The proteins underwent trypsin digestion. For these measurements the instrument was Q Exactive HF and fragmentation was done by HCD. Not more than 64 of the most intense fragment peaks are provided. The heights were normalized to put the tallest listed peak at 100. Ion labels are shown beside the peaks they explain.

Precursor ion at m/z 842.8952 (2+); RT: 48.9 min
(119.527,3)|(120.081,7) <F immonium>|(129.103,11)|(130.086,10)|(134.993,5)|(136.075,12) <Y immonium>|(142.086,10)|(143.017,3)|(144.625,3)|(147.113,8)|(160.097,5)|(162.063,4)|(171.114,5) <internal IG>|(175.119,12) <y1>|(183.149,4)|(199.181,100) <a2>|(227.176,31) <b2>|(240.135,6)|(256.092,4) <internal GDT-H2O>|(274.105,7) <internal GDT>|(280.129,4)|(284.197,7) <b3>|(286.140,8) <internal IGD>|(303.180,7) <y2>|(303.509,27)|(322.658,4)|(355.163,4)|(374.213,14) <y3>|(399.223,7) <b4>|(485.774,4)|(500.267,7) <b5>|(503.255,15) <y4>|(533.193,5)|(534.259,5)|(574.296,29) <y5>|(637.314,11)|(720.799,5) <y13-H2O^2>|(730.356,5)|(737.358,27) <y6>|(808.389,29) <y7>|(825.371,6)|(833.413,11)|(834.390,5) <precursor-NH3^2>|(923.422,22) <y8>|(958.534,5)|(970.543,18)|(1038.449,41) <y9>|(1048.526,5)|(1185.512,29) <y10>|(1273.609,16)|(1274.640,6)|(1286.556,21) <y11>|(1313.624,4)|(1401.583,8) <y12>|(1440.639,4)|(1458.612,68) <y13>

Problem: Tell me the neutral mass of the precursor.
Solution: The value is 1683.776 Da, the product of (m/z − 1.00728) and 2.

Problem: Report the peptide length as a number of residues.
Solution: 15 residues in total.

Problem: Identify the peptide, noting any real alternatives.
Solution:
* LIGDTFDDAYAEAQR (99%)

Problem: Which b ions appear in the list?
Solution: b2, b3, b4 and b5.